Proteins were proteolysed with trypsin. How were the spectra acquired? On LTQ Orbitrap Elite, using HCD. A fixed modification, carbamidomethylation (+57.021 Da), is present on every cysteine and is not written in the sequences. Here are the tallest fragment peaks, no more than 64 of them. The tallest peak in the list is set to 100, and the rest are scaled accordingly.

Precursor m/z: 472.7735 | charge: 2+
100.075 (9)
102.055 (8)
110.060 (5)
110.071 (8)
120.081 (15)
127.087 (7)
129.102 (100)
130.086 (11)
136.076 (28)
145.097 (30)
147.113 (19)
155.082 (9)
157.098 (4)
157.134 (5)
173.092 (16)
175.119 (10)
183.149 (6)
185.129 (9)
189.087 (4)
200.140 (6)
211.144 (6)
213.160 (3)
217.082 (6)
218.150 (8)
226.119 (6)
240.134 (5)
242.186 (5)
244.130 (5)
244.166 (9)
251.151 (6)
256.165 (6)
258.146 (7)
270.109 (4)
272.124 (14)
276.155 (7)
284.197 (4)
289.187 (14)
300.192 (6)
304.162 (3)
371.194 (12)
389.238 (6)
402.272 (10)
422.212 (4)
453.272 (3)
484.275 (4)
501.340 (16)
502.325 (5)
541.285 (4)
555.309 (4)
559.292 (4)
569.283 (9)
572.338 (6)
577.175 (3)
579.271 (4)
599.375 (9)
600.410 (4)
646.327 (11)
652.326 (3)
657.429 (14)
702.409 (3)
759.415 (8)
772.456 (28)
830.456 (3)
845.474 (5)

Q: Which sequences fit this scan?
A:
1) ATDGVVIAAK (confident, 99%)

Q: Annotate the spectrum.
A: 147.11 -> y(1) | 218.15 -> y(2) | 289.19 -> y(3) | 402.27 -> y(4) | 501.34 -> y(5) | 600.41 -> y(6) | 657.43 -> y(7) | 772.46 -> y(8) | 173.09 -> b(2) | 129.10 -> y(1)-18 | 130.09 -> y(1)-17 | 200.14 -> y(2)-18 | 155.08 -> b(2)-18 | 270.11 -> b(3)-18 | 145.10 -> a(2) | 256.17 -> int. GVV | 272.12 -> int. DGV | 284.20 -> int. VIA | 371.19 -> int. DGVV

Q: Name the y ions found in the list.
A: y1, y2, y3, y4, y5, y6, y7 and y8.